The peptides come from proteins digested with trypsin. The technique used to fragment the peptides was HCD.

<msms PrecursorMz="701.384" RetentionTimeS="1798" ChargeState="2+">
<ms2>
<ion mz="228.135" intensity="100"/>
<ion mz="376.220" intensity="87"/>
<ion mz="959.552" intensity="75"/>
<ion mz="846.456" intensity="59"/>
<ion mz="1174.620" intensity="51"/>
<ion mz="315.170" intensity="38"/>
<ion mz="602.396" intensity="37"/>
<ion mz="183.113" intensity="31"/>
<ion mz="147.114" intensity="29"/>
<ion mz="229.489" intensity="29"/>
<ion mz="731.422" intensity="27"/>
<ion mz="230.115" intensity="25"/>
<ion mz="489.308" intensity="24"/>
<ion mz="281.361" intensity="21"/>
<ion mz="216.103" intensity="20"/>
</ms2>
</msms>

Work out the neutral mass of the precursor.
Neutral mass = 2 × (m/z − 1.00728) = 1400.753 Da.

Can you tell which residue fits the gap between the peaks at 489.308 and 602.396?
The gap amounts to 113.088; the matching residue is leucine or isoleucine (L/I) at residue mass 113.084.

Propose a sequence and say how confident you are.
LNSQLDELITQK (0.99)

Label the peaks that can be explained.
147.114: y1 | 376.220: y3 | 489.308: y4 | 602.396: y5 | 731.422: y6 | 846.456: y7 | 959.552: y8 | 1174.620: y10 | 228.135: b2 | 315.170: b3 | 230.115: int. TQ

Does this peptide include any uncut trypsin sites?
Zero.

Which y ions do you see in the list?
y1, y3, y4, y5, y6, y7, y8 and y10.